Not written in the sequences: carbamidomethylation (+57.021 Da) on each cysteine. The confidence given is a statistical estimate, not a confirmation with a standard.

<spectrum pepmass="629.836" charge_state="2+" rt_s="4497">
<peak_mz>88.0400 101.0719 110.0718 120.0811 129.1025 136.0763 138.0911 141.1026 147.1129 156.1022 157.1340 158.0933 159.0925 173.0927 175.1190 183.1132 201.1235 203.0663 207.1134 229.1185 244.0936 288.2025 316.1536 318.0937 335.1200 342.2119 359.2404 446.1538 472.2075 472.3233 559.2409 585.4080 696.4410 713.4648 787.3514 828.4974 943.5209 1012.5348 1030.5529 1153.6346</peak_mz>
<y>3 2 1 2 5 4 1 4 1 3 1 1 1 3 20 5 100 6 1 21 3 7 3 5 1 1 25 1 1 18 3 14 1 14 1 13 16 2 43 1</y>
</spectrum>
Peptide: DLSDDQLIALR - 99%
Modifications: none
Calculated mass: 1257.6565 Da
Cleavages seen: 9 of 10
Order taken from the database: D1-L2
Assignments: y1 +R at 175.1190; y2 +L at 288.2025; y3 +A at 359.2404; y4 +I at 472.3233; y5 +L at 585.4080; y6 +Q at 713.4648; y7 +D at 828.4974; y8 +D at 943.5209; y9 +S at 1030.5529; b2 +DL at 229.1185; b3 +S at 316.1536; b7 at 787.3514; y1-NH3 at 158.0933; y3-NH3 at 342.2119; y6-NH3 at 696.4410; y9-H2O at 1012.5348; a1 at 88.0400; a2 at 201.1235; int SD at 203.0663; int DQ at 244.0936; int SDD at 318.0937; int SDDQ at 446.1538; int DDQL at 472.2075; imm. Q at 101.0719

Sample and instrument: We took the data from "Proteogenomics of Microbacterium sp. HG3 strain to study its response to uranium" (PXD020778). The origin of the sample is Microbacterium sp. The enzyme used for digestion was trypsin. These spectra were measured on Q Exactive HF.